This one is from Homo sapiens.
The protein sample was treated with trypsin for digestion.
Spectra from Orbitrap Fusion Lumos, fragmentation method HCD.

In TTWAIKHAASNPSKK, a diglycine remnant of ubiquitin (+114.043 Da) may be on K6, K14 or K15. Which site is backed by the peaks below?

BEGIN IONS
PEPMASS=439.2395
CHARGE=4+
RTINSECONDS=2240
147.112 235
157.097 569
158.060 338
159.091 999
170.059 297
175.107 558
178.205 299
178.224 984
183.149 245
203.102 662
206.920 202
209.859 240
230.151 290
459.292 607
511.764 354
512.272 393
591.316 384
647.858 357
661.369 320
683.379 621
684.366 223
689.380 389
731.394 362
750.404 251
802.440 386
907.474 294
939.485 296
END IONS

With the modification on K6 there is a fit to y4 at 459.292, b8²⁺ at 512.272 and y8 at 802.440; with it on K14 there is not. Placement on K6 fits y4 at 459.292, b8²⁺ at 512.272 and y8 at 802.440; placement on K15 does not. The modification resides on K6; written in full, TTWAIK[+114.0429]HAASNPSKK.

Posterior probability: 99%
Annotated peaks: 159.091 is immonium W | 203.102 is b2 | 683.379 is y12²⁺ | 459.292 is y4 | 175.107 is a2 | 512.272 is b8²⁺ | 802.440 is y8 | 591.316 is b10²⁺ | 731.394 is y7 | 647.858 is y11²⁺ | 939.485 is y9 | 230.151 is y4²⁺ | 147.112 is y1